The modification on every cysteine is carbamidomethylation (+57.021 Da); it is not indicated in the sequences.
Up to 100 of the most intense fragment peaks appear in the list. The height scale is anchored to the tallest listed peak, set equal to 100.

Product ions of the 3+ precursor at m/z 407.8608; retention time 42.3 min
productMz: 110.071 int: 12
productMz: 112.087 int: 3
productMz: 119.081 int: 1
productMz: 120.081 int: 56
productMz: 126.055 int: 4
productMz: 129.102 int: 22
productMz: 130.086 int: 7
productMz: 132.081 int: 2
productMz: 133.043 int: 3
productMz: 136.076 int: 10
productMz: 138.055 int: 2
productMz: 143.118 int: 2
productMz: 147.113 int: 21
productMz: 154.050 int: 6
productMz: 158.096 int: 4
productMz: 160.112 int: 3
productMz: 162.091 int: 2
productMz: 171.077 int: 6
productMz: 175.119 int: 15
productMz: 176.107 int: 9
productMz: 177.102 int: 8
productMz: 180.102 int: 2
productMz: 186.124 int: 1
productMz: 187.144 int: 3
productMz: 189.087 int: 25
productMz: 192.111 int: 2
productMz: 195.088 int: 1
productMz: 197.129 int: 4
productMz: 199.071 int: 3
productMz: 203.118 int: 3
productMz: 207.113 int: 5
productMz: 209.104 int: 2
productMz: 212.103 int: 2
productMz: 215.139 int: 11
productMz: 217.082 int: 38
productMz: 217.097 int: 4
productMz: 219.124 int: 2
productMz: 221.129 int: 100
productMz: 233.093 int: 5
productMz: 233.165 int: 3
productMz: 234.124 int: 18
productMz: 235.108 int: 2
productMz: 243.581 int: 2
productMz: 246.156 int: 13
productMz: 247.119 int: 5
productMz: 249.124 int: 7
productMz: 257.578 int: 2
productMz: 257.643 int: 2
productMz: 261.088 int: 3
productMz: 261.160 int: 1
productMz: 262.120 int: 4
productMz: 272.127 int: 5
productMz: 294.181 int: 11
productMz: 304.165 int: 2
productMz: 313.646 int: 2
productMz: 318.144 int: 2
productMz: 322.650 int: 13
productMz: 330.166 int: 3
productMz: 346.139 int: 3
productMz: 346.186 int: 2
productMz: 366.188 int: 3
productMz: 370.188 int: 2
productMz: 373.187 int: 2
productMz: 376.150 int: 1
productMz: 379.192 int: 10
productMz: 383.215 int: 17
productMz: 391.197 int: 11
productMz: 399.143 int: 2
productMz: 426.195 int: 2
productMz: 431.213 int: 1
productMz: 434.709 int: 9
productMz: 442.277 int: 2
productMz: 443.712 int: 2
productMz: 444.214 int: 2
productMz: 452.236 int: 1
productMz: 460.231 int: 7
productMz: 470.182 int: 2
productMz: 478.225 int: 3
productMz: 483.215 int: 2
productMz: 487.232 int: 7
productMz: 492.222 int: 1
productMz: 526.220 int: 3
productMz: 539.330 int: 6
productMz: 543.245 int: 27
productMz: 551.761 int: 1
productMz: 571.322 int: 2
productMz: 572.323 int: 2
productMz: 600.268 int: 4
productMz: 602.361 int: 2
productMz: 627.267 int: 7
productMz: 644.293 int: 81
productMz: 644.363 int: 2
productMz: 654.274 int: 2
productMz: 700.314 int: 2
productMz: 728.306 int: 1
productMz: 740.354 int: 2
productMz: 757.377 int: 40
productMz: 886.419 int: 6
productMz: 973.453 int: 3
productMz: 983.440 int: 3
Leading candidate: TFSEITCHAR
Posterior probability: 99%
Monoisotopic mass: 1220.5608 Da
Error: -0.2 ppm
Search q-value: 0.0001
Source protein: 2-hydroxyglutaryl-CoA dehydratase (GQ588_12620, A0A857DL19)
Stretches of unproven order: T1-F2
Ions assigned: a2 at 221.129 | y5 at 644.293 | F immonium at 120.081 | y6 at 757.377 | internal-SE at 217.082 | y4 at 543.245 | internal-SE-CO at 189.087 | y3 at 383.215 | y1 at 175.119 | y2 at 246.156 | y5 2+ at 322.650 | H immonium at 110.071 | internal-IT at 215.139 | y6 2+ at 379.192 | y7-H2O 2+ at 434.709 | y8 2+ at 487.232 | b2 at 249.124 | y5-NH3 at 627.267 | y7 at 886.419 | internal-FS-CO at 207.113 | y4 2+ at 272.127 | internal-FS-H2O at 217.097 | internal-IT-H2O at 197.129 | y8 at 973.453 | y3-NH3 at 366.188 | internal-SEI at 330.166 | internal-IT-CO at 187.144 | y4-NH3 at 526.220 | R-NH3 immonium at 112.087 | y8-H2O 2+ at 478.225 | internal-SE-H2O at 199.071 | C(cam) immonium at 133.043 | internal-FS at 235.108 | internal-TCH at 399.143 | y6-NH3 at 740.354 | internal-HA at 209.104 | y7 2+ at 443.712 | y5-H2O 2+ at 313.646 | y3 2+ at 192.111 | internal-TCHA at 470.182 | b3-H2O at 318.144 | y6-H2O 2+ at 370.188 | internal-SEIT at 431.213 | y9-H2O 2+ at 551.761

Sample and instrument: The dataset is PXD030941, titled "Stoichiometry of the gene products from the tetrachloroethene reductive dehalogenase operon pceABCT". Biological source: Dehalobacter restrictus. The peptides result from digestion with trypsin. Instrument used: Orbitrap Exploris 480. Fragmentation used: HCD.